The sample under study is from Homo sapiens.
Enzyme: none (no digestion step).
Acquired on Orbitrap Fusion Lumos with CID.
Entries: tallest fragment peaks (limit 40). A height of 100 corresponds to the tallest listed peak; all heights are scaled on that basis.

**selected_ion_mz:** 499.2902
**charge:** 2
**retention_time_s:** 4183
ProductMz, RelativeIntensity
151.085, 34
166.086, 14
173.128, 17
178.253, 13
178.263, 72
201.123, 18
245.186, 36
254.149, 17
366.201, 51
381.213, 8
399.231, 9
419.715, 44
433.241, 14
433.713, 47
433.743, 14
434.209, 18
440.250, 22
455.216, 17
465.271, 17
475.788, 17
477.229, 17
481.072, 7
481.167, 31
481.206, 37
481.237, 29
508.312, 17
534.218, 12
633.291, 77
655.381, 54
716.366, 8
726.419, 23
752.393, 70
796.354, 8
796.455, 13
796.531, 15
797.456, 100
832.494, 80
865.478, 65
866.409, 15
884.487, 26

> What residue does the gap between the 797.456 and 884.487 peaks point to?
The interval measures 87.031 and matches serine (S), residue mass 87.032.

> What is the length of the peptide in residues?
9 residues.

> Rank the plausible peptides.
ISAAFKTLF, probability 0.99

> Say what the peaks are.
166.086 is y1 +F; 508.312 is y4 +KTL; 655.381 is y5 +F; 726.419 is y6 +A; 797.456 is y7 +A; 399.231 is y7++; 884.487 is y8 +S; 201.123 is b2 +IS; 832.494 is b8; 433.743 is y8-H2O++; 254.149 is b3-H2O; 173.128 is a2

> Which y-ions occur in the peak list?
y1, y4, y5, y6, y7 and y8.

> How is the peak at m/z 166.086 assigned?
The peak at m/z 166.086 belongs to y1, i.e. the last residue (F), charge 1+.